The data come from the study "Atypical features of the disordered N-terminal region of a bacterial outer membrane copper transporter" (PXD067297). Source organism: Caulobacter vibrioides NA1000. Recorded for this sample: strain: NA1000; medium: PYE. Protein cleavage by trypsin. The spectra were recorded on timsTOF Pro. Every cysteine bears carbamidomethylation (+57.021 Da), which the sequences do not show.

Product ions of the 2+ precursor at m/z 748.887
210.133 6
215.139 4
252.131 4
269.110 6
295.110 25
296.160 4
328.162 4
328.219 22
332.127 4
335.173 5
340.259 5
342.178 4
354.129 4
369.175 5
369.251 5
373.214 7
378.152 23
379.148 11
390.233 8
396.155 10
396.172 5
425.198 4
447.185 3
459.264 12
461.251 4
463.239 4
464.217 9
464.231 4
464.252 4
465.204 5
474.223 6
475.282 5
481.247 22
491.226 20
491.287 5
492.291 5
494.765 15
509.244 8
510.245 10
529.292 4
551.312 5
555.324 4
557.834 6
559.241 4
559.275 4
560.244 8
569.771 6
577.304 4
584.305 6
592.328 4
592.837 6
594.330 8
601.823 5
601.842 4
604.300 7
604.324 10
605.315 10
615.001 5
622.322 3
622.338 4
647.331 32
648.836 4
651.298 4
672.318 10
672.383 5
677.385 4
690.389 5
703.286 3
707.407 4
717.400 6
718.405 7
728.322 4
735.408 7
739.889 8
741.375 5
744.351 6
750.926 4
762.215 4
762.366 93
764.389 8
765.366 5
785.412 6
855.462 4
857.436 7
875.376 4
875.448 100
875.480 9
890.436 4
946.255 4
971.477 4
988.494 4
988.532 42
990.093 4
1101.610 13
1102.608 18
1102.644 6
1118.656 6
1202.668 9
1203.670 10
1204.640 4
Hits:
- YMTLLLN[Deamidated]GGTIDGK (90%)
Monoisotopic mass: 1495.7592 Da
Matched intensity: 56%
Bonds covered: 6 of 13
Protein: Penicillin-binding protein (CCNA_02190, A0A0H3CA22)
Location: 352-365
Measured neutral mass: 1495.759 Da
Order not shown by the fragments: Y1-M2, G8-K14
Interpreted peaks: 215.139 [int. TL] | 295.110 [b2] | 340.259 [int. LLL] | 378.152 [b3-H2O] | 396.155 [b3] | 459.264 [int. MTLL] | 481.247 [a4] | 491.226 [b4-H2O] | 494.765 [y10 2+] | 509.244 [b4] | 551.312 [y11 2+] | 592.837 [y12-H2O 2+] | 594.330 [a5] | 601.842 [y12 2+] | 604.324 [b5-H2O] | 622.322 [b5] | 647.331 [y7] | 717.400 [b6-H2O] | 735.408 [b6] | 739.889 [precursor-H2O 2+] | 744.351 [y8-H2O] | 762.366 [y8] | 857.436 [y9-H2O] | 875.448 [y9] | 890.436 [b8-NH3] | 988.532 [y10] | 1101.610 [y11] | 1202.668 [y12] | 1203.670 [y12 isotope]